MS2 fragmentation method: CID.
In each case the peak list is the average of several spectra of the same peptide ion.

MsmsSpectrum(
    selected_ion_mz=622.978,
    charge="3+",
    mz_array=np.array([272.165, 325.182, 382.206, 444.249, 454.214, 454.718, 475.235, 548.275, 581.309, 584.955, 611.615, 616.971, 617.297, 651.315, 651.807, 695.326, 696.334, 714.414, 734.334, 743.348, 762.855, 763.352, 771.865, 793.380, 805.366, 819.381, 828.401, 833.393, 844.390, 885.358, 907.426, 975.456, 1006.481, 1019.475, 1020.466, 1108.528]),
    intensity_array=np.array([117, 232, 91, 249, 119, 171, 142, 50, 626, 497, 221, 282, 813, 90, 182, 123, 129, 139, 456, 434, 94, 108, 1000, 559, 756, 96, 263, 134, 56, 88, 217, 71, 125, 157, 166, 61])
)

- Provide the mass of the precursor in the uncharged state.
  The neutral mass is 1865.912 Da, from (m/z − 1.00728) × 3.

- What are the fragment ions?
  272.165 is y2; 444.249 is y4; 581.309 is y5; 696.334 is y6; 793.380 is y7; 907.426 is y8; 454.214 is y8^2; 1006.481 is y9; 651.315 is y12^2; 743.348 is y14^2; 771.865 is y15^2; 828.401 is y16^2; 584.955 is y17^3; 325.182 is b3; 382.206 is b4; 762.855 is b15^2; 734.334 is y14-18^2; 763.352 is y15-17^2; 819.381 is y16-18^2; 548.275 is b6-18; 844.390 is b9-17; 616.971 is p-18^3; 617.297 is p-17^3

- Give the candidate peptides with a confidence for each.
  NPLGPSHGTVNPDHTAPR (prob. 0.99)